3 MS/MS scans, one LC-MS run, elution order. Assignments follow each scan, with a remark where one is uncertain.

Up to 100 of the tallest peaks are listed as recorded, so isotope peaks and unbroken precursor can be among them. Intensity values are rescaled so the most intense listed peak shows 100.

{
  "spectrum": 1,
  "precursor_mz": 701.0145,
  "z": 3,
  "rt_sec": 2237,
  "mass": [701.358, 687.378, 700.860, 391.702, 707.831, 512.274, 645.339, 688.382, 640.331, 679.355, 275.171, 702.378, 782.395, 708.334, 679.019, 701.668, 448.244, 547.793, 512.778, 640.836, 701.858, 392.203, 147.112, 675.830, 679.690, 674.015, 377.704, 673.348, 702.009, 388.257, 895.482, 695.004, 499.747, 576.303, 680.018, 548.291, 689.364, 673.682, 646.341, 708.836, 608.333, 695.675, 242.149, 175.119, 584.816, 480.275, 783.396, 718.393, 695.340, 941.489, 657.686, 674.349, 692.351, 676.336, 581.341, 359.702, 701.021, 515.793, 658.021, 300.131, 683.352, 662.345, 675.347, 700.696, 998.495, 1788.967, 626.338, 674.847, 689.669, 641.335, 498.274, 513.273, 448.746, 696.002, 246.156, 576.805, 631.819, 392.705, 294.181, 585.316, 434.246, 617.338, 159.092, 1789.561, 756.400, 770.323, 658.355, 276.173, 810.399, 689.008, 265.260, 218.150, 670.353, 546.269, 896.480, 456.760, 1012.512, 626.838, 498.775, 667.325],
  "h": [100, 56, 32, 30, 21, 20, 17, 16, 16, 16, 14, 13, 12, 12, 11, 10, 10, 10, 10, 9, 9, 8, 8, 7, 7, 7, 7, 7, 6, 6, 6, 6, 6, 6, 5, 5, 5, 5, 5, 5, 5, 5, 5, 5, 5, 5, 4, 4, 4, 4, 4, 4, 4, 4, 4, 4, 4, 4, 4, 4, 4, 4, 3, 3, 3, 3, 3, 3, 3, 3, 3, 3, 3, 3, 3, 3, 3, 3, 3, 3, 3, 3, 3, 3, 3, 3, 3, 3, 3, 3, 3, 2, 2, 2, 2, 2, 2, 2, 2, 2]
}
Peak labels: b6 2+ 391.702 | b8 2+ 512.274 | b5 645.339 | b11 2+ 640.331 | b6 782.395 | b7 2+ 448.244 | b9 2+ 547.793 | b8 2+ iso1 512.778 | b11 2+ iso1 640.836 | b6 2+ iso1 392.203 | y1 147.112 | b7 895.482 | p-NH3 3+ 695.004 | b10 2+ 576.303 | b9 2+ iso1 548.291 | b5 iso1 646.341 | p-NH3 3+ iso2 695.675 | b6 iso1 783.396 | p-NH3 3+ iso1 695.340 | b5-CH4SO 581.341 | b11 2+ iso2 641.335 | b7 2+ iso1 448.746 | b10 2+ iso1 576.805 | b11-NH3 2+ 631.819 | b6 2+ iso2 392.705 | b4 546.269 | b7 iso1 896.480
Peptide call: M[Oxidation]REIVHIQAGQCGN[Deamidated]QIGTK as its M+1 isotope, 60% / M[Oxidation]REIVHIQAGQCGNQ[Deamidated]IGTK as its M+1 isotope, 25%
Precursor neutral mass: 2100.022 Da (M+1 peak)

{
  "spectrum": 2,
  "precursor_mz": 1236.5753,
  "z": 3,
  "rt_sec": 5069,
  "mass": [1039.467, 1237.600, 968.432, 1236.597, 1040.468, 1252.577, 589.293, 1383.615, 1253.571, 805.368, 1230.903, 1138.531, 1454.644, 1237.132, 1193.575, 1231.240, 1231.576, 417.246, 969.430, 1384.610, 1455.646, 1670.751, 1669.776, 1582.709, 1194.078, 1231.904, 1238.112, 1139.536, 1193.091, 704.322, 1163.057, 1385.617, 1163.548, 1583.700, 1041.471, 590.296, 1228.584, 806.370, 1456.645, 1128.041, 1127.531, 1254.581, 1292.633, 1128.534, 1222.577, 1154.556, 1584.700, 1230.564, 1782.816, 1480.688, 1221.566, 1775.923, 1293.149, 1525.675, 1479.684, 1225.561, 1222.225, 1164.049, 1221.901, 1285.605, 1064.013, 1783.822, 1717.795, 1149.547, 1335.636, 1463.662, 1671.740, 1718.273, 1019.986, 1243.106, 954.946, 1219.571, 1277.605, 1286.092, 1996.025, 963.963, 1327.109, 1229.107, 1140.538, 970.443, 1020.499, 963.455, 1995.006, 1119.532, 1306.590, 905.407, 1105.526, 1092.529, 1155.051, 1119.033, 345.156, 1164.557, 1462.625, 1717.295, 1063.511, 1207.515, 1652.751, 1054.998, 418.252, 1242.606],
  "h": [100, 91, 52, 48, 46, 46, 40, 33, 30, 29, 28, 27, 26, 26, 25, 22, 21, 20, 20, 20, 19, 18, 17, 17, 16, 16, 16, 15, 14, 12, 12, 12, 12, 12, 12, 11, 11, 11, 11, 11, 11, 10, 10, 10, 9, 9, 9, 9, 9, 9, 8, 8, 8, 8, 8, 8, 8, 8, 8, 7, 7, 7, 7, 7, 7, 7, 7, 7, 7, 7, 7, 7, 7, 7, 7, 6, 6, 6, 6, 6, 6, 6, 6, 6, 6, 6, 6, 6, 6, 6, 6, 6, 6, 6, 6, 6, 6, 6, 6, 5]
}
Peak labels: y9 1039.467 | y8 968.432 | y9 iso1 1040.468 | y11 1252.577 | y5 589.293 | y12 1383.615 | y11 iso1 1253.571 | y7 805.368 | p-NH3 3+ 1230.903 | y10 1138.531 | y13 1454.644 | p-NH3 3+ iso1 1231.240 | p-NH3 3+ iso2 1231.576 | y3 417.246 | y8 iso1 969.430 | y12 iso1 1384.610 | y13 iso1 1455.646 | y16 1669.776 | y15 1582.709 | p-NH3 3+ iso3 1231.904 | y10 iso1 1139.536 | y22 2+ 1193.091 | y6 704.322 | b22 2+ 1163.057 | y12 iso2 1385.617 | b22 2+ iso1 1163.548 | y15 iso1 1583.700 | y9 iso2 1041.471 | y5 iso1 590.296 | b23 2+ 1228.584 | y7 iso1 806.370 | y13 iso2 1456.645 | b21 2+ iso1 1128.041 | b21 2+ 1127.531 | y11 iso2 1254.581 | b21 2+ iso2 1128.534 | b22-NH3 2+ 1154.556 | y15 iso2 1584.700 | p-H2O 3+ 1230.564 | y17 1782.816 | b13 iso1 1480.688 | y14 1525.675 | b13 1479.684 | b22 2+ iso2 1164.049 | b24 2+ 1285.605 | b19 2+ iso1 1064.013 | y17 iso1 1783.822 | b18 2+ 1019.986 | y23 2+ iso1 1243.106 | b17-NH3 2+ 954.946 | b23-H2O 2+ 1219.571 | b17 2+ iso1 963.963 | y10 iso2 1140.538 | b17 2+ 963.455 | b16-NH3 2+ 905.407 | b22-NH3 2+ iso1 1155.051 | int MNV 345.156 | b22 2+ iso3 1164.557 | b19 2+ 1063.511 | b11-NH3 1207.515 | y16-NH3 1652.751 | b19-NH3 2+ 1054.998 | y3 iso1 418.252 | y23 2+ 1242.606
Peptide call: QFCQT[Dehydrated]VGYP[Oxidation]CVVRPSYVLSGAAMNVAYTDGDLER, 40%
Precursor neutral mass: 3706.704 Da

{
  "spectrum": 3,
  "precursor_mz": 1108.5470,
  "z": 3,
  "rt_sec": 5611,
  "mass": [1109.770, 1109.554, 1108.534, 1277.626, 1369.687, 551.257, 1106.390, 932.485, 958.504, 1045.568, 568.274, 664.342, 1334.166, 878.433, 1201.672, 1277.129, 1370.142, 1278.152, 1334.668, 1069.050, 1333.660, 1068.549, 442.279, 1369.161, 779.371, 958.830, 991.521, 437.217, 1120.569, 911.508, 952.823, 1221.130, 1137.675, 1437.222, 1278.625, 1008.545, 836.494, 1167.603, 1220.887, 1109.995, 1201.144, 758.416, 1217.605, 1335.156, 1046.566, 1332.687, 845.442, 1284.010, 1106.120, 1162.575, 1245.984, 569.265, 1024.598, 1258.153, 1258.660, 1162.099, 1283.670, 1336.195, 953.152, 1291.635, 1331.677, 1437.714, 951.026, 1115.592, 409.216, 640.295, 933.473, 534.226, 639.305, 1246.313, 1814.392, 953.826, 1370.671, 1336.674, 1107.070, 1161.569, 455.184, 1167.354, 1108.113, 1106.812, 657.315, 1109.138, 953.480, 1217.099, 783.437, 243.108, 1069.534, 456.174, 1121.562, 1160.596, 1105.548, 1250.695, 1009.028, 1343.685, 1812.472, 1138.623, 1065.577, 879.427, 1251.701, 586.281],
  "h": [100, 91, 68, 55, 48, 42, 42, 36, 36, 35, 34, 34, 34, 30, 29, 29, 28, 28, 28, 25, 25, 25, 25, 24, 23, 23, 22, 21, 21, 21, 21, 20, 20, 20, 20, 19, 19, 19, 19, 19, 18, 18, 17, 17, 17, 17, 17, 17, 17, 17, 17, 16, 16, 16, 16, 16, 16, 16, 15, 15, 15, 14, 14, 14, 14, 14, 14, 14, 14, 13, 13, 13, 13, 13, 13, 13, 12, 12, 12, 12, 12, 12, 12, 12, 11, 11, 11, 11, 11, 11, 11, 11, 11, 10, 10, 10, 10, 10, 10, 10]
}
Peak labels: y22 2+ iso1 1277.626 | b6-H2O 568.274 | y23 2+ iso1 1334.166 | y22 2+ 1277.129 | y23 2+ iso2 1334.668 | y19 2+ iso1 1069.050 | y23 2+ 1333.660 | y19 2+ 1068.549 | y4 442.279 | y24 2+ 1369.161 | y8 911.508 | y10 1137.675 | b6-NH3 569.265 | y9 1024.598 | b7-NH3 640.295 | b7-H2O 639.305 | y20 2+ 1161.569 | b5-H2O 455.184 | b7 657.315 | y7 783.437 | int GAN 243.108 | b5-NH3 456.174 | b6 586.281
Peptide call: ETGANLAICQWGFDDEANHLLLQNNLPAVR as its M+1 isotope, 90%
Elemental formula: C145H224N42O46S; Theoretical neutral mass: 3321.6201 Da; Precursor neutral mass: 3322.619 Da (M+1 peak)

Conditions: Taxonomy: Homo sapiens. Sample details: strain: HEK293; material: cell lysate; extract: GFP-Trap affinity pull-down. Proteolytic enzyme: trypsin. Acquisition: HCD on Q Exactive HF-X.